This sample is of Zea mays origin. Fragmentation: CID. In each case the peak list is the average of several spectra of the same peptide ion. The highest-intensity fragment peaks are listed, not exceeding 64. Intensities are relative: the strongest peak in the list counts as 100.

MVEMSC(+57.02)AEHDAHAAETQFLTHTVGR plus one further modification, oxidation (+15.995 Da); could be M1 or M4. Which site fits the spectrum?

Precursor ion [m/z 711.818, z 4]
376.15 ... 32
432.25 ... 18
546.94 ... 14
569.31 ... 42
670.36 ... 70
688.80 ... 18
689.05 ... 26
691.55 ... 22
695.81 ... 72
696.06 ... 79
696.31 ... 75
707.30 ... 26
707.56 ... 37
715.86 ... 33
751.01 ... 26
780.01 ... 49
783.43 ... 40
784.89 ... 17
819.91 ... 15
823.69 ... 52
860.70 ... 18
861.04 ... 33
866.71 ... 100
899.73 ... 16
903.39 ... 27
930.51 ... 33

Site: M1. Peptide: M(+15.99)VEMSC(+57.02)AEHDAHAAETQFLTHTVGR. On the basis of b(3) at 376.15, y(22)+++ at 823.69 and y(23)+++ at 866.71, the site that fits is M1, not M4.

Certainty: highly likely
Could also be: MVEM(+15.99)SC(+57.02)AEHDAHAAETQFLTHTVGR (less likely)
Annotation, assuming the first:
- 432.25: y(4)
- 569.31: y(5)
- 670.36: y(6)
- 783.43: y(7)
- 930.51: y(8)
- 715.86: y(13)++
- 819.91: y(15)++
- 546.94: y(15)+++
- 751.01: y(20)+++
- 780.01: y(21)+++
- 823.69: y(22)+++
- 866.71: y(23)+++
- 899.73: y(24)+++
- 376.15: b(3)
- 695.81: precursor-CH4SO++++
- 707.30: precursor-H2O++++
- 707.56: precursor-NH3++++
- 696.06: precursor-CH4SO++++ isotope
- 696.31: precursor-CH4SO++++ 2nd isotope